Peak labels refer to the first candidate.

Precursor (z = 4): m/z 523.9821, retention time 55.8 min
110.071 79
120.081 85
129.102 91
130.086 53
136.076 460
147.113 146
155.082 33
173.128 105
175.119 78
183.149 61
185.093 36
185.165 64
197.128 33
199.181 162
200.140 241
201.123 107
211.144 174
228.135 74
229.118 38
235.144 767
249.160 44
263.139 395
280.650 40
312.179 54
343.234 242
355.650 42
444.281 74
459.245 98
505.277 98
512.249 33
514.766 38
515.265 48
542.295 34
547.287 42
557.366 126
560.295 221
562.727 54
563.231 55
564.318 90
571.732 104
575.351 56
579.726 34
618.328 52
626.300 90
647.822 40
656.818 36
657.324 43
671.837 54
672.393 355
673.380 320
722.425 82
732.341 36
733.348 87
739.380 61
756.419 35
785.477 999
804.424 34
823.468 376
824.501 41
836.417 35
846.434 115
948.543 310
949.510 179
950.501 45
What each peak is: 175.119 y1 +R | 312.179 y2 +H | 459.245 y3 +F | 560.295 y4 +T | 280.650 y4^2 | 673.380 y5 +L | 804.424 y6 +M | 185.093 b2 +PS | 355.650 b6^2 | 571.732 b10^2 | 562.727 b10-H2O^2 | 563.231 b10-NH3^2 | 110.071 immonium H | 120.081 immonium F
Proposed sequence: PSQMEHAMETM[+15.9949]MLTFHR
Certainty: more likely than not
Close rivals: PSQMEHAM[+15.9949]ETMMLTFHR (less likely); PSQMEHAMETMM[+15.9949]LTFHR (less likely)
Too few site-determining ions to place the modification firmly.
Protein: Protein S100-A10 (S100a10, P08207)
Protein positions: 2-18
Species: Mus musculus
Further peaks fit a co-eluting peptide: VYLDLTPVK (2+), giving 147.113 y1 | 263.139 b2 | 343.234 y3 | 444.281 y4 | 557.366 y5 | 672.393 y6 | 785.477 y7 | 948.543 y8

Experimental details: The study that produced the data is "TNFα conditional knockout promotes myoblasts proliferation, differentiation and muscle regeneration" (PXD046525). In terms of species, the sample is from Mus musculus. The sample: material: primary myoblasts; genotype: floxed control (Tnf flox); time: 2 days differentiation; extract: nuclear protein fraction. The protease here was trypsin. How were the spectra acquired? On Orbitrap Exploris 480, using HCD.